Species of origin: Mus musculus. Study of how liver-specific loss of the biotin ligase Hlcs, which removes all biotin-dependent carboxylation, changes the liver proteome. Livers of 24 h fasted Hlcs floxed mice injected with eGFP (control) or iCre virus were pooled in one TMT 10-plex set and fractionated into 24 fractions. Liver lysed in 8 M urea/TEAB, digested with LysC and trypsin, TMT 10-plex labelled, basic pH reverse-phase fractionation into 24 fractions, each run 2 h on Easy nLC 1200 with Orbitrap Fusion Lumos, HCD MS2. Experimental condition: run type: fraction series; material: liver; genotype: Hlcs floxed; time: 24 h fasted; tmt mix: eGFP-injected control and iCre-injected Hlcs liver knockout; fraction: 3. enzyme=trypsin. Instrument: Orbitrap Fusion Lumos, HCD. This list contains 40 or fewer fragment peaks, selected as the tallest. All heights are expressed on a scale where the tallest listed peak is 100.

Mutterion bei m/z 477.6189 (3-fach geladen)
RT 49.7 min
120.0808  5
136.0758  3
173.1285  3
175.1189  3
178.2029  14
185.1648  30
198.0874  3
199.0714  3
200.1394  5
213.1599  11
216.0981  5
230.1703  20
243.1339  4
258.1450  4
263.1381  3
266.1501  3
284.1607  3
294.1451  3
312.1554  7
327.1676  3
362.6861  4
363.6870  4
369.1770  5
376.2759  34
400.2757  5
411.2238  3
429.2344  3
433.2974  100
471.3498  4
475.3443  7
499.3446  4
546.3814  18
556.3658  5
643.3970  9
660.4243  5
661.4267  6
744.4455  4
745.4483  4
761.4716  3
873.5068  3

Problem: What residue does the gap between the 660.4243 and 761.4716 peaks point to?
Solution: A gap of 101.0473 fits threonine (T), residue mass 101.0477.

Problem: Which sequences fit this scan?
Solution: VIESLGATNLGK[TMT6plex] - 99%

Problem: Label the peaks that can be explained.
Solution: a2 at 185.1648; internal TN-18 at 198.0874; b2 at 213.1599; internal TN at 216.0981; intact tag at 230.1703; internal IE at 243.1339; internal SLG at 258.1450; y1 at 376.2759; b4-18 at 411.2238; b4 at 429.2344; y2 at 433.2974; y3 at 546.3814; y4-17 at 643.3970; y4 at 660.4243; y5-17 at 744.4455; y5 at 761.4716

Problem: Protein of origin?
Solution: Glycine N-acyltransferase-like protein Keg1 (Keg1, Q9DCY0), residues 113 to 124.

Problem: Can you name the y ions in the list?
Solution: y1, y2, y3, y4 and y5.

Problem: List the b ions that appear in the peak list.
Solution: b2 and b4.

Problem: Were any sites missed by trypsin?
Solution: None were missed.